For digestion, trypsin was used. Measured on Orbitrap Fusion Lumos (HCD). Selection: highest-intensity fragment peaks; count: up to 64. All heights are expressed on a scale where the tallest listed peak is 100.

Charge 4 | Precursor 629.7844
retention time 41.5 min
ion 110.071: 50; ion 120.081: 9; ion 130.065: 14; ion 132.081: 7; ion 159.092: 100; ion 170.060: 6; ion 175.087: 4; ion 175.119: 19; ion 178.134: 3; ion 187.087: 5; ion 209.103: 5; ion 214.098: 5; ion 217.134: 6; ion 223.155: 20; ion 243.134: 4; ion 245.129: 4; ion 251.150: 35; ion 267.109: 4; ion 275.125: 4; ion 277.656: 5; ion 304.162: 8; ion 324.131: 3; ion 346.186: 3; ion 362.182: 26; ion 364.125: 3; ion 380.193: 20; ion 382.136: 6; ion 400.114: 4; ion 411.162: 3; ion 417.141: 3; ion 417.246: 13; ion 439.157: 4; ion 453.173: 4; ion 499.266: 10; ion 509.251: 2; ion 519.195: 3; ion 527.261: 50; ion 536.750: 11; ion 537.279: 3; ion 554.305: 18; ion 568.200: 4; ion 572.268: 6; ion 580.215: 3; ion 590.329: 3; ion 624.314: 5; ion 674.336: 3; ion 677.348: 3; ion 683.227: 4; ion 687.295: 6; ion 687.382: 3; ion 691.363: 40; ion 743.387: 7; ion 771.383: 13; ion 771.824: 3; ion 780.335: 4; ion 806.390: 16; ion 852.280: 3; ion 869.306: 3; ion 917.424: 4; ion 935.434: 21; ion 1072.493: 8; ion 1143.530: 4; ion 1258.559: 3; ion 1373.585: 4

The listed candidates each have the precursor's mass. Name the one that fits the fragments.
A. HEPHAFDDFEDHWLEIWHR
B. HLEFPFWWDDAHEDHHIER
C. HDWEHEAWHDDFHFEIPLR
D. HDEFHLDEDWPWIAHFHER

Candidate B. b and y ions that find a matching peak: 3 for A, 20 for B, 3 for C and 3 for D.

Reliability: very strong
Peak assignments: 110.071 immonium H, 120.081 immonium F, 159.092 immonium W, 175.119 y1, 209.103 internal AH, 217.134 internal FP-CO, 223.155 a2, 243.134 internal LE, 245.129 internal FP, 251.150 b2, 267.109 internal HE, 275.125 internal HH, 277.656 y4 2+, 304.162 y2, 324.131 internal DAH, 346.186 y5 2+, 362.182 b3-H2O, 364.125 internal HED-H2O, 380.193 b3, 382.136 internal HED, 417.141 internal WDD, 417.246 y3, 439.157 internal DDAH, 453.173 internal DAHE, 499.266 a4, 509.251 b4-H2O, 519.195 internal HEDH, 527.261 b4, 536.750 y8 2+, 537.279 y4-NH3, 554.305 y4, 624.314 b5, 674.336 y5-NH3, 687.295 b10 2+, 691.363 y5, 743.387 a6, 771.383 b6, 771.824 y12-NH3 2+, 780.335 y12 2+, 806.390 y6, 917.424 y7-H2O, 935.434 y7, 1072.493 y8, 1258.559 b9, 1373.585 b10